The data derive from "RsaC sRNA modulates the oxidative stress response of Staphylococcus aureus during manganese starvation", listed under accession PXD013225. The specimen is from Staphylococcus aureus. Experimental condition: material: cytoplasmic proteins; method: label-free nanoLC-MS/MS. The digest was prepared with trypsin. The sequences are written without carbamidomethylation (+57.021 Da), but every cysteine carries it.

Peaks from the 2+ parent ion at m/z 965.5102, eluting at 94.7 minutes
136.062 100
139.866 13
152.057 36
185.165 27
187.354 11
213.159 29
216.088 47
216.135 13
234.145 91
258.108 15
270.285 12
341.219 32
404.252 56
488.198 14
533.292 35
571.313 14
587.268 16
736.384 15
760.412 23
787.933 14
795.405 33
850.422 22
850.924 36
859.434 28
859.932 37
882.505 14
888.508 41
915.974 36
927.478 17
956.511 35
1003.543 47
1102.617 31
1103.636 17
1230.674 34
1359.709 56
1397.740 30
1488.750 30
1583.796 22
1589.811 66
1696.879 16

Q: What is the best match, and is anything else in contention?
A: VLQTEEQVDKNIEGISK (prob. 99%)

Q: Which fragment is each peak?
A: {"a2": 185.165, "b2": 213.159, "y2-18": 216.135, "y2": 234.145, "internal EQ": 258.108, "b3": 341.219, "y4": 404.252, "internal QTEE": 488.198, "y5": 533.292, "b5": 571.313, "y7": 760.412, "y14^2": 795.405, "y15-18^2": 850.422, "y15-17^2": 850.924, "y15^2": 859.434, "y15^2 13C": 859.932, "y8": 888.508, "y16^2": 915.974, "b8": 927.478, "prec-18^2": 956.511, "y9": 1003.543, "y10": 1102.617, "y11": 1230.674, "y12": 1359.709, "b12": 1397.740, "y13": 1488.750, "b14": 1583.796, "y14": 1589.811, "b15": 1696.879}